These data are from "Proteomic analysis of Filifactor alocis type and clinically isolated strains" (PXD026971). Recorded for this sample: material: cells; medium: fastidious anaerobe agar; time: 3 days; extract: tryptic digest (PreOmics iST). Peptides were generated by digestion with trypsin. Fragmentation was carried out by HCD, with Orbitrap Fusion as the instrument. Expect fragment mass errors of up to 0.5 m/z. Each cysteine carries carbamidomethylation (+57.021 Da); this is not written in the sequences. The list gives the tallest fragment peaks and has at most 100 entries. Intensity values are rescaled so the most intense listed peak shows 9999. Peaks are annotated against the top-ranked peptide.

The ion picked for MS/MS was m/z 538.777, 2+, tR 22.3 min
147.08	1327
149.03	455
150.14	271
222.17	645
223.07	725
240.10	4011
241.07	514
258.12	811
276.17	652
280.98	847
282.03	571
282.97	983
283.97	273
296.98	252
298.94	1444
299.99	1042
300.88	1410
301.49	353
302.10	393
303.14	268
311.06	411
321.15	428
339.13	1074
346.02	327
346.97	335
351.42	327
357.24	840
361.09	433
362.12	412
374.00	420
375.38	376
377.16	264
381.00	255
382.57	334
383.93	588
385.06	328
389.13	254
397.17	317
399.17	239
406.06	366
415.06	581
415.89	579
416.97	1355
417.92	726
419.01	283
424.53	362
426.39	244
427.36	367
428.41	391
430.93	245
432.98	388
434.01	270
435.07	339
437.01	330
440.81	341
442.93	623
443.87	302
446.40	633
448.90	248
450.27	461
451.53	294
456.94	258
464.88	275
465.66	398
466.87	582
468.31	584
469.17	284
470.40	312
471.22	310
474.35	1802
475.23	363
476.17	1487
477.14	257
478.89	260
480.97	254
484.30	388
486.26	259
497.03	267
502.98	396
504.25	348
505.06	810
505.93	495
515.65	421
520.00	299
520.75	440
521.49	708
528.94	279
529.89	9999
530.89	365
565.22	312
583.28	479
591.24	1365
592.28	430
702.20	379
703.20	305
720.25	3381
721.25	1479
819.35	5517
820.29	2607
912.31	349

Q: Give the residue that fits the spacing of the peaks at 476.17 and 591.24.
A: The gap equals 115.07 and corresponds to aspartate (D), which has a residue mass of 115.03.

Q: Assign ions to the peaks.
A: 147.08 is y1 +K | 276.17 is y2 +E | 389.13 is y3 +L | 476.17 is y4 +S | 591.24 is y5 +D | 720.25 is y6 +E | 819.35 is y7 +V | 474.35 is y8(2+) +K | 258.12 is b2 +EK | 357.24 is b3 +V | 486.26 is b4 +E | 240.10 is b2-H2O | 339.13 is b3-H2O | 583.28 is b5-H2O | 529.89 is prec-H2O(2+) | 477.14 is y4+i | 592.28 is y5+i | 721.25 is y6+i | 820.29 is y7+i

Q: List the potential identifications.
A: EKVEDSLEK (0.99)

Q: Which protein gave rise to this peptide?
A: Peptidase, M20/M25/M40 family (HMPREF0389_01356, D6GTB8), residues 476 to 484.